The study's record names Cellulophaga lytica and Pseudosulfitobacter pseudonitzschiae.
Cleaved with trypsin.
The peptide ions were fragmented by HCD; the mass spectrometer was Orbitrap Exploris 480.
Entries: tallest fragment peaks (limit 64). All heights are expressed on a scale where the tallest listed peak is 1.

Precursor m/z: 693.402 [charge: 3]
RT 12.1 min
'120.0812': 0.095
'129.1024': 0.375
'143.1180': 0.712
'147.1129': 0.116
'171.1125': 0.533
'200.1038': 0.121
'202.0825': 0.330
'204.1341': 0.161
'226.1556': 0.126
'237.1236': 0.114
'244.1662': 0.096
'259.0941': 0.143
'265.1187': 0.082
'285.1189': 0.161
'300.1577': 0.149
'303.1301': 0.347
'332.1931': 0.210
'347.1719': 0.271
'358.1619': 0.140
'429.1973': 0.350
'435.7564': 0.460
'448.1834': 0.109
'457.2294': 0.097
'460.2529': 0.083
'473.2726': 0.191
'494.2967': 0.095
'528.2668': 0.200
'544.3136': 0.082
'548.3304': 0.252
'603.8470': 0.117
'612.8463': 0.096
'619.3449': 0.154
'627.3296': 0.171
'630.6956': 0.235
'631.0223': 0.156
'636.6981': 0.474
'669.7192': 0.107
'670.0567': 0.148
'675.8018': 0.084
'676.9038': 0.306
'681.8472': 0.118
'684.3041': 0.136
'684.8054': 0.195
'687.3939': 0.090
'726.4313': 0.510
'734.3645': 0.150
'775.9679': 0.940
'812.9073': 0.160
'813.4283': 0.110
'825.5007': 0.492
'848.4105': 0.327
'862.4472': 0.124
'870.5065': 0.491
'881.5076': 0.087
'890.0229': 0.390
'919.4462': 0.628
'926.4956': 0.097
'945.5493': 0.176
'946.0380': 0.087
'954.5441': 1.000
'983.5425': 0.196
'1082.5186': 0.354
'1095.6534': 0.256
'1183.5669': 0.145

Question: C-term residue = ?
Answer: That is lysine (K).

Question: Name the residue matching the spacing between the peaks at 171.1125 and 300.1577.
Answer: The interval measures 129.0452 and matches glutamate (E), residue mass 129.0426.

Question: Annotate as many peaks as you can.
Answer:
129.1024,y1-18
143.1180,a2
147.1129,y1
171.1125,b2
226.1556,internal PK
259.0941,internal EE
300.1577,b3
358.1619,internal VEE
429.1973,b4
435.7564,y9^2+
457.2294,internal VEEV
473.2726,y5
528.2668,b5
544.3136,y6
548.3304,y11^2+
603.8470,y12-18^2+
612.8463,y12^2+
627.3296,b6
636.6981,y18^3+
669.7192,y19^3+
670.0567,y19^3+ 13C
676.9038,y13^2+
687.3939,precursor-18^3+
726.4313,y14^2+
775.9679,y15^2+
825.5007,y16^2+
870.5065,y9
881.5076,y17-17^2+
890.0229,y17^2+
946.0380,y18-17^2+
954.5441,y18^2+
983.5425,b9
1095.6534,y11

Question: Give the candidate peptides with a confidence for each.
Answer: AVEEVVVKEPKPTKAPASAK
Est. probability: 99%